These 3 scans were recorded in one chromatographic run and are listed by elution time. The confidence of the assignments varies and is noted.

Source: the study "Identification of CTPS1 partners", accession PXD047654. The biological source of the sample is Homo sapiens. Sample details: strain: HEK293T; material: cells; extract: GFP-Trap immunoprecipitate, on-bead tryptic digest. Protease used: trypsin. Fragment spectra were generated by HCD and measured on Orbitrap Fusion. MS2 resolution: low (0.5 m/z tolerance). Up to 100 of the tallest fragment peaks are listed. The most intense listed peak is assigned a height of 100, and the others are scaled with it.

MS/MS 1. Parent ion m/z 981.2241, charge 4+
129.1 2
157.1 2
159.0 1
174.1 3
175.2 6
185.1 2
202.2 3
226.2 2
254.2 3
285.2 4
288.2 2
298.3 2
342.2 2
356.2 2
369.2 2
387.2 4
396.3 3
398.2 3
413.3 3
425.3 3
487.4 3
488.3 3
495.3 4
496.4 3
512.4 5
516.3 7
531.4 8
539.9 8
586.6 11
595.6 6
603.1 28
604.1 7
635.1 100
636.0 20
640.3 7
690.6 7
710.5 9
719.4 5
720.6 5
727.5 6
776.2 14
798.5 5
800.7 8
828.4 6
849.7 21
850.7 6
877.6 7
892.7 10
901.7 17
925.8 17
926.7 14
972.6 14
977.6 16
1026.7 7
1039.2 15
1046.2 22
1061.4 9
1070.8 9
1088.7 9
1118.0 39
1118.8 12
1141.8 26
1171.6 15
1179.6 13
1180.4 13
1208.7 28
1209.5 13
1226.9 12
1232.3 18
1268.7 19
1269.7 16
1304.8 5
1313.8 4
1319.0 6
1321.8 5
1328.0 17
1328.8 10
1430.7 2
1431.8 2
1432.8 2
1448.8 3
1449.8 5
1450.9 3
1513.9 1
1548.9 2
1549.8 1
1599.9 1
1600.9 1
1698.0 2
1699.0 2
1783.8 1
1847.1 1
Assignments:
m/z 175.2: y1 +R
m/z 288.2: y2 +L
m/z 425.3: y3 +H
m/z 512.4: y4 +S
m/z 640.3: y5 +Q
m/z 727.5: y6 +S
m/z 798.5: y7 +A
m/z 1171.6: y10 +PM(+15.99)E
m/z 586.6: y10++
m/z 1268.7: y11 +P
m/z 635.1: y11++
m/z 1783.8: y16
m/z 892.7: y16++
m/z 1141.8: y31+++
m/z 202.2: b2 +NS
m/z 398.2: b4 +PV
m/z 413.3: b8++
m/z 539.9: b10++ +PR
m/z 1328.0: b25++
m/z 157.1: y1-H2O
m/z 495.3: y4-NH3
m/z 1548.9: y29-H3PO4++
m/z 1513.9: b29-H3PO4++
m/z 174.1: a2
m/z 710.5: b7-H2O or y6-NH3
m/z 977.6: y18-H3PO4++ or b19-H2O++
m/z 1269.7: y11 iso1
Sequence: NSPVTKTPPRDLPTIPGVTS(+79.97)PSSDEPPM(+15.99)EASQSHLR
ID confidence: medium
Competing matches: NSPVTKT(+79.97)PPRDLPTIPGVTSPSSDEPPM(+15.99)EASQSHLR - very low; NSPVTKTPPRDLPT(+79.97)IPGVTSPSSDEPPM(+15.99)EASQSHLR - very low
Too few site-determining ions to place the modification firmly.

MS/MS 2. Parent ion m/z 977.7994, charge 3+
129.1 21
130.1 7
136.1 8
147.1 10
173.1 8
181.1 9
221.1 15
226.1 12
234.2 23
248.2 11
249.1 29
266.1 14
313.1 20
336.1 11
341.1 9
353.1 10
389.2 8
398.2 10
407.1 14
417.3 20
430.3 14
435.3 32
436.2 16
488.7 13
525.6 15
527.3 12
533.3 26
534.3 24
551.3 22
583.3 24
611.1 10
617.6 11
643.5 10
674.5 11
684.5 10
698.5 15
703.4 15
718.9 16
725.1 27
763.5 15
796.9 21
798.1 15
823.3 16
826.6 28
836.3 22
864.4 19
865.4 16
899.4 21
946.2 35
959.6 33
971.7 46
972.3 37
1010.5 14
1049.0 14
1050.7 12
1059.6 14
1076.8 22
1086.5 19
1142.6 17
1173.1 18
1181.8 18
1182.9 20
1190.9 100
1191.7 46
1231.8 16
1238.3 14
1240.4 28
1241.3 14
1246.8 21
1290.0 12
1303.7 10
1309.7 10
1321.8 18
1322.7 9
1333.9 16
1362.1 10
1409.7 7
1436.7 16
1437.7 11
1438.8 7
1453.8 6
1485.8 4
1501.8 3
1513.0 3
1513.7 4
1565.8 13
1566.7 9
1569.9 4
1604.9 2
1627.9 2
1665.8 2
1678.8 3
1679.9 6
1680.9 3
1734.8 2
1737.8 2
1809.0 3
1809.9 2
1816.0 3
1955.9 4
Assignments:
m/z 147.1: y1 +K
m/z 234.2: y2 +S
m/z 583.3: y5 +FAM
m/z 698.5: y6 +D
m/z 826.6: y7 +K
m/z 1076.8: y9 +SY
m/z 1321.8: y12 +GTS
m/z 1436.7: y13 +D
m/z 718.9: y13++
m/z 1565.8: y14 +E
m/z 1678.8: y15 +L
m/z 1142.6: y20++
m/z 1190.9: y21++ +P
m/z 1290.0: y23++ +VV
m/z 1333.9: y24++ +S
m/z 266.1: b2 +QH
m/z 353.1: b3 +S
m/z 551.3: b5 +VV
m/z 864.4: b8 +PSQ(+0.98)
m/z 129.1: y1-H2O
m/z 1059.6: y9-NH3
m/z 1303.7: y12-H2O
m/z 1231.8: y22-H2O++
m/z 248.2: b2-H2O
m/z 249.1: b2-NH3
m/z 336.1: b3-NH3
m/z 435.3: b4-NH3
m/z 533.3: b5-H2O
m/z 959.6: b9-H2O
m/z 796.9: b14-H2O++
m/z 136.1: immonium Y
m/z 1322.7: y12 iso1
m/z 1437.7: y13 iso1
m/z 1566.7: y14 iso1
Sequence: QHSVVPSQ(+0.98)IFELEDGTSSYKDFAMSK
ID confidence: low
Competing matches: QHSVVPSQIFELEDGTSSYKDFAMSK as its M+1 isotope - very low
The 1 Da shift has two readings: isotope or deamidation.

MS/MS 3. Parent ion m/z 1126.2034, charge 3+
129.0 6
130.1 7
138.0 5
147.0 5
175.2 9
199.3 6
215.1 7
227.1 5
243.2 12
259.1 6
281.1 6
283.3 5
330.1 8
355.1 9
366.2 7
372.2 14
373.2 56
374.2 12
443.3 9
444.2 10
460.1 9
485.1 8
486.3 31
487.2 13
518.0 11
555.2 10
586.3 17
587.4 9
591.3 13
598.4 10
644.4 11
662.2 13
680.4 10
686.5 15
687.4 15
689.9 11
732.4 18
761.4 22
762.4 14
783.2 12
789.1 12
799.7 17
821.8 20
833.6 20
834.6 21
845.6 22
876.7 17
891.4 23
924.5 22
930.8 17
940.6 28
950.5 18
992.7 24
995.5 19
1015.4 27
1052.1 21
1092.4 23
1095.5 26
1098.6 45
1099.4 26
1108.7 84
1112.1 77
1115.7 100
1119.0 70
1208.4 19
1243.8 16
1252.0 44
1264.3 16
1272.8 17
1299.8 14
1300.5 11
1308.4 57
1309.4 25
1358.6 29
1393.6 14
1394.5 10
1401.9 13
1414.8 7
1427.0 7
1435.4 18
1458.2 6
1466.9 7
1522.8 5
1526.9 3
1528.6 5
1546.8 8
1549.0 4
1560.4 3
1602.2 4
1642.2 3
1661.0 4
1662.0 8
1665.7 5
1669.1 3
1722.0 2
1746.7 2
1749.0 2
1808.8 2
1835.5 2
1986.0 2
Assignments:
m/z 281.1: y5++
m/z 732.4: y7 +TA
m/z 845.6: y8 +I
m/z 992.7: y9 +F
m/z 1414.8: y13
m/z 1665.7: y15 +HN
m/z 833.6: y15++
m/z 891.4: y16++ +D
m/z 1208.4: y21++
m/z 1252.0: y22++ +S
m/z 1308.4: y23++ +L
m/z 1393.6: y25++ +AV
m/z 1466.9: y26++ +M(+15.99)
m/z 444.2: b4
m/z 591.3: b5 +M(+15.99)
m/z 662.2: b6 +A
m/z 761.4: b7 +V
m/z 1108.7: b10 +LSF
m/z 924.5: b16++
m/z 644.4: b6-H2O
m/z 1435.4: b26-H2O++
m/z 175.2: y1 or a2
m/z 762.4: b7 iso1
Sequence: SDLQM(+15.99)AVLSFEKDDDHNGHIDFITAASNLR as its M+1 isotope
ID confidence: fairly high